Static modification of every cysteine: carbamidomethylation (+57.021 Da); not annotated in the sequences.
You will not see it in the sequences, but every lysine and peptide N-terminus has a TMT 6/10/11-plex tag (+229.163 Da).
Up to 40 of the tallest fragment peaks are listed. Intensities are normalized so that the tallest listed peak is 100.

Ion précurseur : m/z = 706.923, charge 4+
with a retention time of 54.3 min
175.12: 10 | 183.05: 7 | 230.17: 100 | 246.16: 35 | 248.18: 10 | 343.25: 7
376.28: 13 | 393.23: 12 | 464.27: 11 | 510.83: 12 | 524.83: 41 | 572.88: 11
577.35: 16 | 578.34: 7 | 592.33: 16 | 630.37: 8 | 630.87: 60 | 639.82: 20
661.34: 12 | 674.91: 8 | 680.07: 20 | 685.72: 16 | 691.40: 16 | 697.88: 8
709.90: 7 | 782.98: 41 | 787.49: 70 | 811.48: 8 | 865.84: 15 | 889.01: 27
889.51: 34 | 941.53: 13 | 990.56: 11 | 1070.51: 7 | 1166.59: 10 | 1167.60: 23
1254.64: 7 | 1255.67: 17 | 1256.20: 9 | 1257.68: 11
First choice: YAQVKPDGTYVKPLSNK
Match probability: 99%
PTMs: only the fixed ones | Bonds covered: 11 of 16 | Precursor neutral mass: 2823.663 Da | Residues the ladder does not order: P6-D7, G8-T9, Y10-V11, P13-L14, S15-N16
Assigned peaks: intact tag = 230.17; y1 = 376.28; b1 = 393.23; b2 = 464.27; b5^2 = 524.83; y6^2 = 572.88; y3 = 577.35; b3 = 592.33; b7^2 = 630.87; b12^3 = 680.07; b4 = 691.40; b9^2 = 709.90; y10^2 = 782.98; y5 = 787.49; y16^3 = 811.48; y12^2 = 889.01; y12^2 iso1 = 889.51

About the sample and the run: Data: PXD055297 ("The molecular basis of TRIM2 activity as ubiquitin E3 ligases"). The study's record names Homo sapiens and Mus musculus. The sample: method: TMT isobaric labelling, high pH reversed-phase fractionation, nanoLC-MS/MS DDA; fraction: fraction 7. Digestion protease: trypsin. Ion dissociation was performed by HCD.